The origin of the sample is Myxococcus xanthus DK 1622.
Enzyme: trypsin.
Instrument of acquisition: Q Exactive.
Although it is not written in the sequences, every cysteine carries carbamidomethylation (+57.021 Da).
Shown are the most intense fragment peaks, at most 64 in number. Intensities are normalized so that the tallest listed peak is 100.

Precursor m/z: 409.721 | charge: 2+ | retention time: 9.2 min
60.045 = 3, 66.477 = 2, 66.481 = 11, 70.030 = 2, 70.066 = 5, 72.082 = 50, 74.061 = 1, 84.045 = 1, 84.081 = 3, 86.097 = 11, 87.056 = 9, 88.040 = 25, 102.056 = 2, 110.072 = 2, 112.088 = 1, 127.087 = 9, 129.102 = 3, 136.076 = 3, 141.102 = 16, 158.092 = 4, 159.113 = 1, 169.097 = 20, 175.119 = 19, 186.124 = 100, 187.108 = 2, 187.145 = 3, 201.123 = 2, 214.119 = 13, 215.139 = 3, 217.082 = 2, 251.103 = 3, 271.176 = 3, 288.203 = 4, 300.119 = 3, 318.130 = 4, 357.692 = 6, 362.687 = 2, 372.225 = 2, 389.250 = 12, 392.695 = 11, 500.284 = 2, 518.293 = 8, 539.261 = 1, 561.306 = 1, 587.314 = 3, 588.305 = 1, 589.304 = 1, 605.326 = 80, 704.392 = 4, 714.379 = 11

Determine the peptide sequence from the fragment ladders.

Precursor m/z = 409.721, charge = 2+, neutral mass = 817.427 Da.

Take water plus a proton (19.018) as the start and read the y series from the C-terminus:
y1 175.119: +156.101 = R
y2 288.203: +113.084 = L/I
y3 389.250: +101.047 = T
y4 518.293: +129.043 = E
y5 605.326: +87.033 = S
y6 704.392: +99.066 = V
From the last y ion to the whole peptide (MH+): 114.04 = N

The match is NVSETIR (calculated mass 817.429 Da). The masses do not tell L from I, so that choice is not read from the ladders.

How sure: confident, 99%
What each peak is: 175.119 = y1 +R | 288.203 = y2 +I | 389.250 = y3 +T | 518.293 = y4 +E | 605.326 = y5 +S | 704.392 = y6 +V | 214.119 = b2 +NV | 158.092 = y1-NH3 | 271.176 = y2-NH3 | 372.225 = y3-NH3 | 500.284 = y4-H2O | 587.314 = y5-H2O | 87.056 = a1 | 186.124 = a2 | 159.113 = VS-CO internal | 169.097 = VS-H2O internal | 187.108 = VS internal | 187.145 = TI-CO internal | 215.139 = TI internal | 217.082 = SE internal | 300.119 = SET-H2O internal | 318.130 = SET internal | 60.045 = immonium S | 72.082 = immonium V | 74.061 = immonium T | 84.045 = immonium E-H2O | 86.097 = immonium L/I | 102.056 = immonium E | 112.088 = immonium R-NH3